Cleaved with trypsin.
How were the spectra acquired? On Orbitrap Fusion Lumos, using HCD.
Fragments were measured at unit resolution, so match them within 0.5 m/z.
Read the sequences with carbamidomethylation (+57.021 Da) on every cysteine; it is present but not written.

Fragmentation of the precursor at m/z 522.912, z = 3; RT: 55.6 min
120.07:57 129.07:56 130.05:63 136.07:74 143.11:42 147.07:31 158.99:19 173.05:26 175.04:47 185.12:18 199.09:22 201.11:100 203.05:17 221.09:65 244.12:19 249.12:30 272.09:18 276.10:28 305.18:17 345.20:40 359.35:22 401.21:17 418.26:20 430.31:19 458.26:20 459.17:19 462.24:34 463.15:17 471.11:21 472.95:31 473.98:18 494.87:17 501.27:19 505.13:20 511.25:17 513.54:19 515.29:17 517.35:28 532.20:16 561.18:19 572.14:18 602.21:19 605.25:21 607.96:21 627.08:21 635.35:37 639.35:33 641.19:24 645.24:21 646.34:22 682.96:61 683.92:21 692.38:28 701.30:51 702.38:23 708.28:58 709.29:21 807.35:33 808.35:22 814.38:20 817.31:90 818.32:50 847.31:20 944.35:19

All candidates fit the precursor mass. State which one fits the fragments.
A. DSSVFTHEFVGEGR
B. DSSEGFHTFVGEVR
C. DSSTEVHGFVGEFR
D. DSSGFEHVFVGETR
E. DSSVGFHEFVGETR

D; DSSGFEHVFVGETR. Matched b and y ions per candidate: 6 for A, 8 for B, 4 for C, 13 for D and 10 for E.

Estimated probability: 0.99
Annotated peaks: F immonium = 120.07 | y1 = 175.04 | b2 or y3++ = 203.05 | y2 = 276.10 | b8++ = 430.31 | y4 = 462.24 | y8++ = 472.95 | b9-H2O++ = 494.87 | y5 = 561.18 | b6-H2O = 605.25 | y11++ = 639.35 | b12++ = 646.34 | y12++ = 682.96 | y6 = 708.28 | y6 iso1 = 709.29 | y7 = 807.35 | y7 iso1 = 808.35 | y8 = 944.35